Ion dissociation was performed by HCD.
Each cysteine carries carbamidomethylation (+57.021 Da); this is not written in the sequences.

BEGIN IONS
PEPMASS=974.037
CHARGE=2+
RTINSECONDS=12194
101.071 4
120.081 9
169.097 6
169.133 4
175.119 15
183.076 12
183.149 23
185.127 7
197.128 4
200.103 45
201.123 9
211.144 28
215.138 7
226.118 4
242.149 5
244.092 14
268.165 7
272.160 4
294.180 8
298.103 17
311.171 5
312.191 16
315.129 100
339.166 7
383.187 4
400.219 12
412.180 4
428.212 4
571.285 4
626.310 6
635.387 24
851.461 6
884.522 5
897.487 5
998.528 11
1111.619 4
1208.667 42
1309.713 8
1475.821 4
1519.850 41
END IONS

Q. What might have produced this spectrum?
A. {"AQDIPLTPIFTDTVIFR": "near certain"}

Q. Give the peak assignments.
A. 101.071 [imm(Q)] | 120.081 [imm(F)] | 175.119 [y1] | 183.076 [b2-NH3] | 183.149 [int IP-CO] | 197.128 [int LT-H2O] | 200.103 [b2] | 201.123 [int TV] | 211.144 [int IP] | 215.138 [int LT] | 244.092 [int QD] | 294.180 [int PLT-H2O] | 298.103 [b3-NH3] | 312.191 [int PLT] | 315.129 [b3] | 400.219 [a4] | 428.212 [b4] | 635.387 [y5] | 851.461 [y7] | 998.528 [y8] | 1111.619 [y9] | 1208.667 [y10] | 1309.713 [y11] | 1519.850 [y13]

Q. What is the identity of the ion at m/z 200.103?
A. m/z: 200.103 | Ion: b2 | Description: the first 2 residues (AQ), charge 1+

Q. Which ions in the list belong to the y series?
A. y1, y5, y7, y8, y9, y10, y11 and y13.

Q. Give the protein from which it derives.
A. Protein-arginine deiminase type-2 (PADI2, Q9Y2J8), residues 277 to 293.

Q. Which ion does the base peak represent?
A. What appears at m/z 315.129 is b3, namely the first 3 residues (AQD), charge 1+.